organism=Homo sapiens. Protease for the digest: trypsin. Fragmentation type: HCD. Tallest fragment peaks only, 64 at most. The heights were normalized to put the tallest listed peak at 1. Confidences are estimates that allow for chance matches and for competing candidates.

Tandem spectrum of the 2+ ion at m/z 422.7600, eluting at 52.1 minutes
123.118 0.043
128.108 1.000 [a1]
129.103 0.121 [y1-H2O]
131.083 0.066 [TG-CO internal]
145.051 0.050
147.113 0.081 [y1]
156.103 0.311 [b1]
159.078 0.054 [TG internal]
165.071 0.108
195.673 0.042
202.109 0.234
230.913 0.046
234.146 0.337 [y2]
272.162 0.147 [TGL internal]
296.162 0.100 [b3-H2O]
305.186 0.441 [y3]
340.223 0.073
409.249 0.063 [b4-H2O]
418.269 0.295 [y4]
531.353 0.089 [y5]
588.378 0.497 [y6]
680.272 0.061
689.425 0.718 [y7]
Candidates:
- (ac)-ITGLLASK, 90%
Molecular formula: C38H69N9O12
Theoretical neutral mass: 843.5066 Da
Precursor mass error: -1.3 ppm
Source protein: PHD finger protein 20-like protein 1 (PHF20L1, A8MW92)
Species: Homo sapiens
Order not shown by the fragments: none